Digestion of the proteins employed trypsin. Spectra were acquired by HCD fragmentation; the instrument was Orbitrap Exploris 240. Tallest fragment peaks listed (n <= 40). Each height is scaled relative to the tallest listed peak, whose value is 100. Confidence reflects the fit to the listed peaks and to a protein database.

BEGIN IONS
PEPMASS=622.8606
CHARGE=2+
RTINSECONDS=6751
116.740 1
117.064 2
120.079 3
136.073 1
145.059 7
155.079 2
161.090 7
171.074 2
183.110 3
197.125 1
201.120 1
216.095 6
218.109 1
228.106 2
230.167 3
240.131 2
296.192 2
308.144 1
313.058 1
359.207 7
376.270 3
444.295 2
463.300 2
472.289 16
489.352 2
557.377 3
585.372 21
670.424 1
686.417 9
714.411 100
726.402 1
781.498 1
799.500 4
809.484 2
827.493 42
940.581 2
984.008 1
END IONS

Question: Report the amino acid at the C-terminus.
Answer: Alanine, i.e. A.

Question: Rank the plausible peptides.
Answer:
1) [TMT6plex]-ELIEIISGAA [99%]

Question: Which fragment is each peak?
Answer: 117.064 internal SG-28 | 145.059 internal SG | 161.090 y2 | 183.110 internal IS-18 | 201.120 internal IS | 216.095 internal SGA | 218.109 y3 | 230.167 intact tag | 359.207 b1 | 444.295 a2 | 472.289 b2 | 557.377 a3 | 585.372 b3 | 686.417 a4 | 714.411 b4 | 799.500 a5 | 809.484 b5-18 | 827.493 b5 | 940.581 b6

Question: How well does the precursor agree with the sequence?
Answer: theoretical_mz=622.8686; error=-12.9 ppm.